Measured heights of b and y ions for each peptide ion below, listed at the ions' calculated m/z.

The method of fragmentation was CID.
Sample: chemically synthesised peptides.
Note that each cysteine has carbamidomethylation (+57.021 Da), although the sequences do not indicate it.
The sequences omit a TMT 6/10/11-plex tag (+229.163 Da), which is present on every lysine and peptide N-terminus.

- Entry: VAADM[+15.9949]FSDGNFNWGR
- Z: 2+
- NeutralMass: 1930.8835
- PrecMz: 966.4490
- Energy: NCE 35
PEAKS
{850.395, 1000}(y7) {586.340, 588}(b4) {1082.503, 471}(b8) {1346.558, 294}(y11) {1603.659, 118}(y14) {329.239, 59}(b1) {400.276, 59}(b2) {471.313, 59}(b3) {880.444, 59}(b6) {1052.454, 59}(y9)
{1461.585, 59}(y12)
$$$$

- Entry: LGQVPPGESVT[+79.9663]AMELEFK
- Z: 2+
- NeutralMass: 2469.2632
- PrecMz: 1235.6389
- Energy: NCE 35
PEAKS
{627.403, 1000}(b4) {1096.591, 640}(y7) {1193.673, 620}(b10) {528.334, 580}(b3) {1746.822, 530}(y13) {873.915, 410}(y13++) {1843.875, 330}(y14) {1649.770, 290}(y12) {1277.605, 230}(y8) {1007.572, 220}(b8)
{376.276, 170}(y1) {765.471, 170}(y4) {1025.554, 170}(y6) {894.513, 160}(y5) {922.441, 150}(y14++) {796.878, 120}(y11++) {523.344, 110}(y2) {1445.724, 110}(b12) {1094.604, 100}(b9) {1064.515, 90}(y17++)
{1463.705, 90}(y10) {652.387, 80}(y3) {724.456, 80}(b5) {400.276, 70}(b2) {1036.005, 70}(y16++) {1942.943, 60}(y15) {1947.934, 60}(b16) {732.356, 50}(y10++) {878.530, 50}(b7) {1576.764, 50}(b13)
{1705.807, 50}(b14) {821.508, 40}(b6) {825.388, 40}(y12++) {1376.673, 30}(y9) {1818.891, 30}(b15) {688.840, 20}(y9++) {1592.748, 20}(y11)
$$$$

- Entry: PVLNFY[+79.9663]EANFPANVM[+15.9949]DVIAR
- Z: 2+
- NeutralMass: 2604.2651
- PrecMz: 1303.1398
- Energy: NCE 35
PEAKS
{1504.708, 1000}(b10) {1101.572, 990}(y10) {1248.641, 510}(y11) {1357.639, 410}(b9) {1243.596, 360}(b8) {1172.559, 330}(b7) {458.309, 310}(y4) {539.375, 270}(b3) {653.418, 270}(b4) {1043.516, 210}(b6)
{1433.721, 180}(y13) {800.487, 160}(b5) {1362.683, 160}(y12) {1672.797, 150}(b12) {426.291, 140}(b2) {1885.909, 140}(b14) {933.482, 130}(y8) {1562.763, 110}(y14) {720.371, 90}(y6) {819.439, 90}(y7)
{1952.861, 90}(y16) {1805.793, 60}(y15) {573.336, 50}(y5) {1601.760, 50}(b11) {1786.840, 50}(b13) {1140.032, 40}(y19++) {1004.519, 30}(y9) {903.400, 20}(y15++) {1090.498, 20}(y18++) {976.934, 10}(y16++)
$$$$

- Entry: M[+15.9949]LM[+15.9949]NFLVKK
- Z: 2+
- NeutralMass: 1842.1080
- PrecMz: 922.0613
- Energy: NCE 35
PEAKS
{733.534, 1000}(y2) {376.276, 480}(y1) {734.427, 480}(b8++) {832.602, 400}(y3) {1110.589, 360}(b7) {1467.847, 320}(b8) {945.686, 280}(y4) {1092.755, 240}(y5) {1206.797, 240}(y6) {1011.521, 200}(b6)
{1466.917, 200}(y8) {377.206, 160}(b1) {898.436, 160}(b5) {751.368, 120}(b4) {1353.833, 120}(y7) {490.290, 80}(b2) {637.325, 80}(b3) {546.881, 40}(y5++) {603.902, 40}(y6++) {677.420, 40}(y7++)
$$$$

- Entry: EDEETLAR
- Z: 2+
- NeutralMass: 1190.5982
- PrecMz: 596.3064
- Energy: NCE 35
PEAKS
{474.240, 1000}(b2) {718.373, 820}(y6) {833.400, 660}(y7) {460.288, 570}(y4) {732.325, 560}(b4) {1017.494, 460}(b7) {946.457, 360}(b6) {589.330, 260}(y5) {603.282, 220}(b3) {359.240, 180}(y3)
{230.648, 110}(y4++) {175.119, 100}(y1) {246.156, 30}(y2)
$$$$

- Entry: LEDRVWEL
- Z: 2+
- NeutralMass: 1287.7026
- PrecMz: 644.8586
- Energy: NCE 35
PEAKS
{579.311, 1000}(b7++) {587.324, 410}(b3) {702.393, 350}(y5) {472.297, 190}(b2) {514.790, 190}(b6++) {817.420, 170}(y6) {372.216, 120}(b4++) {946.463, 90}(y7) {343.254, 70}(b1) {421.750, 50}(b5++)
{473.735, 50}(y7++) {743.425, 20}(b4) {842.493, 20}(b5) {1028.573, 20}(b6) {447.224, 10}(y3)
$$$$

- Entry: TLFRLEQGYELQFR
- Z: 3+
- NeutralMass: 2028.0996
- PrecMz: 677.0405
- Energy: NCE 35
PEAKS
{733.896, 1000}(b10++) {854.467, 695}(b12++) {563.330, 378}(y4) {790.438, 366}(b11++) {495.303, 329}(b6++) {912.457, 305}(y7) {855.436, 207}(y6) {719.875, 195}(y11++) {849.952, 171}(y13++) {928.001, 171}(b13++)
{1040.516, 171}(y8) {374.239, 122}(b4++) {444.302, 110}(b2) {692.373, 110}(y5) {559.332, 98}(b7++) {587.843, 98}(b8++) {669.374, 85}(b9++) {793.410, 85}(y12++) {591.370, 73}(b3) {1282.643, 61}(y10)
{331.218, 49}(b1) {450.246, 49}(y3) {1169.559, 49}(y9) {322.187, 37}(y2) {430.781, 37}(b5++) {989.598, 24}(b6) {641.825, 12}(y10++) {860.556, 12}(b5) {1174.678, 12}(b8) {1579.868, 12}(b11)
$$$$

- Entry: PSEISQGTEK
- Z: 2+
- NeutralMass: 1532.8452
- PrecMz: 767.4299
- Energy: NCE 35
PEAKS
{376.276, 1000}(y1) {878.478, 742}(y6) {543.298, 688}(b3) {663.387, 645}(y4) {656.382, 581}(b4) {1158.584, 505}(b9) {991.562, 484}(y7) {743.414, 462}(b5) {871.472, 301}(b6) {505.318, 226}(y2)
{606.366, 226}(y3) {791.446, 172}(y5) {1120.605, 172}(y8) {1029.541, 161}(b8) {414.255, 151}(b2) {928.494, 118}(b7) {1207.637, 97}(y9) {560.806, 75}(y8++) {604.322, 65}(y9++) {496.285, 43}(y7++)
{327.223, 32}(b1) {396.227, 32}(y5++)
$$$$

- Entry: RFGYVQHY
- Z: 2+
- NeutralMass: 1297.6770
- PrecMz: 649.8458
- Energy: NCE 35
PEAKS
{559.309, 1000}(b7++) {980.552, 650}(b6) {490.779, 410}(b6++) {319.140, 200}(y2) {852.493, 190}(b5) {546.267, 60}(y4) {753.424, 60}(b4) {386.271, 50}(b1) {913.420, 50}(y7) {590.361, 30}(b3)
{426.750, 20}(b5++) {447.199, 20}(y3) {533.340, 20}(b2) {766.352, 20}(y6) {457.214, 10}(y7++) {709.330, 10}(y5) {1117.610, 10}(b7)
$$$$

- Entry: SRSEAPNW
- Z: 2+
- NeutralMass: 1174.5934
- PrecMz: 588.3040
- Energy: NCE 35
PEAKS
{487.230, 1000}(y4) {345.193, 260}(b4++) {486.259, 250}(b7++) {760.415, 170}(b5) {416.193, 140}(y3) {689.378, 130}(b4) {380.711, 90}(b5++) {429.238, 80}(b6++) {473.303, 70}(b2) {971.511, 70}(b7)
{560.335, 40}(b3) {205.097, 30}(y1) {319.140, 30}(y2) {430.206, 30}(y7++) {859.406, 10}(y7)
$$$$

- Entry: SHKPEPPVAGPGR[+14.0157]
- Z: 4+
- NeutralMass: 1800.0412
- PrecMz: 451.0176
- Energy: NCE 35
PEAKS
{382.724, 1000}(y8++) {378.894, 960}(b6+++) {519.311, 840}(b5++) {471.267, 690}(y5) {411.245, 640}(b7+++) {467.947, 630}(b9+++) {486.954, 400}(b10+++) {444.268, 360}(b8+++) {400.230, 320}(y4) {406.263, 320}(b3++)
{346.543, 260}(b5+++) {567.837, 240}(b6++) {665.898, 220}(b8++) {343.209, 190}(y3) {667.389, 180}(y7) {334.198, 130}(y7++) {570.336, 100}(y6) {701.416, 80}(b9++) {495.772, 70}(y10++) {172.108, 60}(y3++)
{189.135, 40}(y1) {200.619, 40}(y4++) {236.137, 40}(y5++) {246.156, 40}(y2) {729.927, 40}(b10++) {764.441, 40}(y8) {227.634, 20}(b2++) {271.178, 20}(b3+++) {303.529, 20}(b4+++) {538.312, 20}(b12+++)
{616.364, 20}(b7++) {317.202, 10}(b1) {454.261, 10}(b2)
$$$$